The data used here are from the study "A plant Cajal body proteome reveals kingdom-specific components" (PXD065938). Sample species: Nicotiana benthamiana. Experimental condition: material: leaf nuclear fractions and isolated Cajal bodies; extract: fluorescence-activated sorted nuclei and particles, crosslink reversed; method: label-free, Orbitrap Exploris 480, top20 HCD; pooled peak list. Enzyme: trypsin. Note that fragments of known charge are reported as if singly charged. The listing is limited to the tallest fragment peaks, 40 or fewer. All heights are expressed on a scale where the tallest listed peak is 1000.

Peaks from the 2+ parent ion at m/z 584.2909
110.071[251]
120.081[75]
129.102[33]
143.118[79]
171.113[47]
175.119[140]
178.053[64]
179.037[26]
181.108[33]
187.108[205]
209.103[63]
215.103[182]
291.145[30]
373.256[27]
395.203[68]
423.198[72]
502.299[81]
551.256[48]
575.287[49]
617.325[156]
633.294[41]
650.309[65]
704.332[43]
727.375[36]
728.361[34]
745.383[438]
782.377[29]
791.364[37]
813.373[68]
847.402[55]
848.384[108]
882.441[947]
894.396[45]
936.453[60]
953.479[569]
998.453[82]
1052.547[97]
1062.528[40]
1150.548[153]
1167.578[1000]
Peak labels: 110.071 (immonium H), 143.118 (internal VA-CO), 171.113 (internal VA), 175.119 (y1), 181.108 (internal AH-CO), 187.108 (a2), 209.103 (internal AH), 215.103 (b2), 373.256 (y3), 395.203 (a4), 423.198 (b4), 502.299 (y4), 551.256 (b5), 575.287 (prec-H2O++), 617.325 (y5), 727.375 (y6-H2O), 728.361 (y6-NH3), 745.383 (y6), 882.441 (y7), 894.396 (b8), 936.453 (y8-NH3), 953.479 (y8), 1052.547 (y9), 1167.578 (prec)
Peptide: DVAHQDEVVR
Chance of being right: 0.99
Modified residues: none | Formula: C48H78N16O18 | Matched intensity: 83% | Bond coverage: 9 of 9 | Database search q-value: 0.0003